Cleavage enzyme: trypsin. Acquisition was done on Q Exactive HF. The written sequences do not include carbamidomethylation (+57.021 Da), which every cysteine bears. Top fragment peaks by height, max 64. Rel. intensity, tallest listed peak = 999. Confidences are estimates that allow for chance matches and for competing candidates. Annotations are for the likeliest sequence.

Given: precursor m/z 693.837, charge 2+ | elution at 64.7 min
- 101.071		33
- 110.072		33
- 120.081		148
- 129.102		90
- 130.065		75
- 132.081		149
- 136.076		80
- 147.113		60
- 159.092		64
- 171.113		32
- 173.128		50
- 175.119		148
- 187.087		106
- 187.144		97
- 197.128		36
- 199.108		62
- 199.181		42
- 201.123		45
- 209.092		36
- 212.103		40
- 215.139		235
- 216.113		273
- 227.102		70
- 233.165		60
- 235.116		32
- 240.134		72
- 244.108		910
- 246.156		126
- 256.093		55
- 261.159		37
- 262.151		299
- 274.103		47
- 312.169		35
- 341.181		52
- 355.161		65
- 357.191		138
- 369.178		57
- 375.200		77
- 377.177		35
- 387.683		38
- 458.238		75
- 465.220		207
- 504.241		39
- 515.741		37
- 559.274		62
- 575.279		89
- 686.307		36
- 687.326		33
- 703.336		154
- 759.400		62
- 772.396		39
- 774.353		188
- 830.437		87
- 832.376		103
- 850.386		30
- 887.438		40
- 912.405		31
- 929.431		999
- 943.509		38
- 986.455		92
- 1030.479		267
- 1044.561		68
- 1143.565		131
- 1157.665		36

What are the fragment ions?
175.119 [y1 +R], 246.156 [y2 +A], 375.200 [y3 +E], 504.241 [y4 +E], 575.279 [y5 +A], 703.336 [y6 +Q], 832.376 [y7 +E], 929.431 [y8 +P], 465.220 [y8(2+)], 1030.479 [y9 +T], 515.741 [y9(2+)], 1143.565 [y10 +L], 244.108 [b2 +GW], 357.191 [b3 +L], 458.238 [b4 +T], 686.307 [y6-17], 912.405 [y8-17], 216.113 [a2], 171.113 [internal TP-28], 187.144 [internal LT-28], 197.128 [internal LT-18], 199.108 [internal TP], 209.092 [internal PE-18], 215.139 [internal LT], 227.102 [internal PE], 355.161 [internal PEQ], 101.071 [imm Q], 159.092 [imm W]

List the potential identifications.
GWLTPEQAEEAR - confident, 99%

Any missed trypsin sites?
No missed sites.

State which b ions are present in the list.
b2, b3 and b4.

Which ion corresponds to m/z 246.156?
Peak m/z 246.156 -> y2: the last 2 residues (AR), charge 1+.